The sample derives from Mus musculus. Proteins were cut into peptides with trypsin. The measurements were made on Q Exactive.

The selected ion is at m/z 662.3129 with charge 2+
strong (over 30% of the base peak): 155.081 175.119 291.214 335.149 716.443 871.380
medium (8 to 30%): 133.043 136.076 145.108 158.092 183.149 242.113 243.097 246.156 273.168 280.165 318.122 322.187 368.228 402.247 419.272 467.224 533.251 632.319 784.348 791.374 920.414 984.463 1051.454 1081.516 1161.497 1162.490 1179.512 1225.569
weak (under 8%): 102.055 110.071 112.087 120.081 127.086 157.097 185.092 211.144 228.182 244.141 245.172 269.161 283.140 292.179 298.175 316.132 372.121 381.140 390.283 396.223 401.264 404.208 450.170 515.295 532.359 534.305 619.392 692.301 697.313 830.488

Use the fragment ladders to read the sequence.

Neutral mass 1322.611 Da (precursor m/z 662.3129, 2+).

y ladder as read from the C-terminus, with water plus a proton (19.018) as the base:
y1 175.119: +156.101 = R
y2 335.149: +160.030 = C(+57.02)
y(n) 692.301: +357.152 = a gap of unknown composition
y(n) 791.374: +99.073 = V
y(n) 920.414: +129.040 = E
y(n) 1051.454: +131.040 = M
End of the y ladder to MH+: 272.16 = Q with the terminal +144.10

Start at 1.007 (a proton) and follow the b series from the N-terminus:
b1 273.168: +272.161 = Q with the terminal +144.10
b2 404.208: +131.040 = M
b3 533.251: +129.043 = E
b4 632.319: +99.068 = V

Putting the steps together: [+144.1021]-QMEV<357.152>C[+57.0215]R. This is not a full sequence.

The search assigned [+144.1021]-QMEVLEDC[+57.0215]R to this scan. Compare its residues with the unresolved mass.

357.152: LED, 357.154 by calculation
Whole peptide: calculated 1322.608 Da, measured 1322.611.

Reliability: 0.99
Assignments: 102.055 Imm-E, 112.087 Imm-R-NH3, 133.043 Imm-C(cam), 145.108 cleaved tag, 158.092 y1-NH3, 175.119 y1, 245.172 a1, 273.168 b1, 318.122 y2-NH3, 335.149 y2, 404.208 b2, 533.251 b3, 632.319 b4, 692.301 y5, 791.374 y6, 920.414 y7, 1051.454 y8